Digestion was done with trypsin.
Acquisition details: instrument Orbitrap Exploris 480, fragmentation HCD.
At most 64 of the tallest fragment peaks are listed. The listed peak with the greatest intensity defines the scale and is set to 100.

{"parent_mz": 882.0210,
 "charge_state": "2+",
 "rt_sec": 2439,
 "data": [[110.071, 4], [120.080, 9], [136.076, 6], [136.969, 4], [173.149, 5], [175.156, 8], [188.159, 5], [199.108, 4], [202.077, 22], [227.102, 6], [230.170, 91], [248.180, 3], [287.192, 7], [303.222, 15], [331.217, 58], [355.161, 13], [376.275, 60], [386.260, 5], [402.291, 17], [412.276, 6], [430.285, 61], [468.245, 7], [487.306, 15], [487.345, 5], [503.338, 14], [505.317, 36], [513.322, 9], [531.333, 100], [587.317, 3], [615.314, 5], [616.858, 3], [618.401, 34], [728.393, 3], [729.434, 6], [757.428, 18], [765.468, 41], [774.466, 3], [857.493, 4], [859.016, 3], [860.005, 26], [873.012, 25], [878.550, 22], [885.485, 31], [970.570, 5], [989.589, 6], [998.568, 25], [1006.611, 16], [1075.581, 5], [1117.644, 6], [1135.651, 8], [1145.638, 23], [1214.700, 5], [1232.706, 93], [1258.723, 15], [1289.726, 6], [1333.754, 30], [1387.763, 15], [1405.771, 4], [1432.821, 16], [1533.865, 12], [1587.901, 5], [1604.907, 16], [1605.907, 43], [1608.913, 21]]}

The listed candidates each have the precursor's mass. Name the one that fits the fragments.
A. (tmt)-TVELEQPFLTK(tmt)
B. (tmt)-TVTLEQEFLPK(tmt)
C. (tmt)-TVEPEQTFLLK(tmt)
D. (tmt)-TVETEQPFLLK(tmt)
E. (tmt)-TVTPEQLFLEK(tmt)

(tmt)-TVTPEQLFLEK(tmt) (E).

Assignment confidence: 0.99
Fragment ions: imm(F) at 120.080, int(TP) at 199.108, int(PE) at 227.102, whole tag at 230.170, a1 at 303.222, b1 at 331.217, int(PEQ) at 355.161, y1 at 376.275, a2 at 402.291, b2-H2O at 412.276, b2 at 430.285, int(PEQL) at 468.245, y2-H2O at 487.306, a3 at 503.338, y2 at 505.317, b3-H2O at 513.322, b3 at 531.333, int(PEQLF) at 615.314, y8²⁺ at 616.858, y3 at 618.401, int(PEQLFL) at 728.393, a5 at 729.434, b5 at 757.428, y4 at 765.468, a6 at 857.493, p-H2O²⁺ at 873.012, y5 at 878.550, b6 at 885.485, a7 at 970.570, y6-NH3 at 989.589, b7 at 998.568, y6 at 1006.611, y7-H2O at 1117.644, y7 at 1135.651, b8 at 1145.638, y8-H2O at 1214.700, y8 at 1232.706, b9 at 1258.723, y9 at 1333.754, b10 at 1387.763, y10 at 1432.821